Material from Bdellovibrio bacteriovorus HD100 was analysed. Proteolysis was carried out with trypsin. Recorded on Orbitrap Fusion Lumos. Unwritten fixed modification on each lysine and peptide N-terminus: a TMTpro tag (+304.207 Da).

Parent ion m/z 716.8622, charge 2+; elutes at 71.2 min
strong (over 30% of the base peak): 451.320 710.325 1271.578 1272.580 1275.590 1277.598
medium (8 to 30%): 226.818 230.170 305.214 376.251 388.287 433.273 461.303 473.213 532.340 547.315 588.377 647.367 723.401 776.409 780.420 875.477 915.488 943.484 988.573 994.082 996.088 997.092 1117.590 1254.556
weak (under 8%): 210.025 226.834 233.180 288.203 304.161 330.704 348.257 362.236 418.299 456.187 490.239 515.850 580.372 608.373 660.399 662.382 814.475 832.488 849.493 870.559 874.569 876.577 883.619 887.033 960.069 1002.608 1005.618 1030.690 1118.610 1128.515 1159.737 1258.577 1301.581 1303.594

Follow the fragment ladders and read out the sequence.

The precursor appears at m/z 716.8622 with charge 2+; its neutral mass is 1431.710 Da.

y ions: C-terminus first, starting mass water plus a proton (19.018):
y2 304.161: +285.143 = a mass that would fit E + R, or V + W
y3 490.239: +186.078 = W
y5 710.325: +220.086 = a mass that would fit G + Y
From: last y ion; to: whole peptide (MH+); difference: 722.39 = a gap that this step does not resolve

The b series is read from the N-terminus and starts from a proton (1.007):
b1 362.236: +361.229 = G with the terminal +304.21
b2 461.303: +99.067 = V
b3 608.373: +147.070 = F
b4 723.401: +115.028 = D
b5 780.420: +57.019 = G
b6 943.484: +163.064 = Y
From the last b ion to the whole peptide (MH+ - H2O): 471.22 = a gap that this step does not resolve

From these steps alone: GVFDGYW[285.143 Da].

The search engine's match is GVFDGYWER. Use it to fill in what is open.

The gap of 285.143 is ER, calculated 285.144.
Calculated mass 1431.711 Da; observed 1431.710 Da.

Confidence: confident, 99%
Fragment ions: y2 at 304.16, y3 at 490.24, y5 at 710.33, b1 at 362.24, b2 at 461.30, b3 at 608.37, b4 at 723.40, b5 at 780.42, b6 at 943.48, y3-NH3 at 473.21, a3 at 580.37, a6 at 915.49, whole tag at 305.21
Likely co-fragmented peptide: AGVDEVIEFKK, charge 3, m/z 716.43; its peaks: b2 at 433.27, y1 at 451.32, b3 at 532.34, b4 at 647.37, b5 at 776.41, b6 at 875.48, y2 at 883.62, y3 at 1030.69, y4 at 1159.74